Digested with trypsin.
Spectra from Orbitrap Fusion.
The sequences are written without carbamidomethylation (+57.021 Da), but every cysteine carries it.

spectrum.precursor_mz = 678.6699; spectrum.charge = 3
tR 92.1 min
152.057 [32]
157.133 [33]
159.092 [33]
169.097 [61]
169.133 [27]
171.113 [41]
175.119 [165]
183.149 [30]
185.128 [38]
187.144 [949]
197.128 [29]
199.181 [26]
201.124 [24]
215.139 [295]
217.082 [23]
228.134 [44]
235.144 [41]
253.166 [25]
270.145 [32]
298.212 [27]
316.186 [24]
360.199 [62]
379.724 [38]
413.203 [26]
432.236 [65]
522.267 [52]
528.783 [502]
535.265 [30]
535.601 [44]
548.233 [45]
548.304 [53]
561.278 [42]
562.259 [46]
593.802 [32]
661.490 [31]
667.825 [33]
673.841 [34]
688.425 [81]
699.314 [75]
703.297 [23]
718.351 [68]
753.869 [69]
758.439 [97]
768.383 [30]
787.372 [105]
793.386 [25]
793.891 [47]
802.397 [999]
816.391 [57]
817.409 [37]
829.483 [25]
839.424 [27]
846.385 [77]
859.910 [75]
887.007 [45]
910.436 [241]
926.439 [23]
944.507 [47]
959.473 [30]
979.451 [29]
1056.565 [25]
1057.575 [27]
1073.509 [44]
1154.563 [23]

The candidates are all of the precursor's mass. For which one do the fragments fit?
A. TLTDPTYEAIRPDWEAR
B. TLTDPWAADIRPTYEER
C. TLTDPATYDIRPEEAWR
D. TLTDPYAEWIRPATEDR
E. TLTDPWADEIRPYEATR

Option C. Compare the matched b and y ions: 8 for A, 7 for B, 14 for C, 8 for D and 7 for E.

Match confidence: very strong, 99%
Fragment matches:
802.397,y(13)²⁺
187.144,a(2)
528.783,y(8)²⁺
215.139,b(2)
910.436,y(15)²⁺
175.119,y(1)
787.372,y(6)
859.910,y(14)²⁺
753.869,y(12)²⁺
718.351,y(11)²⁺
432.236,y(3)
169.097,internal PA
793.891,y(13)-NH3²⁺
548.233,internal PATYD
1073.509,b(10)-H2O
561.278,y(4)
667.825,y(10)²⁺
159.092,immonium W
270.145,internal PAT
197.128,b(2)-H2O
1057.575,y(8) 13C
413.203,b(4)-H2O
1056.565,y(8)
316.186,b(3)
1154.563,y(9)-NH3
217.082,internal TD
926.439,y(7)-NH3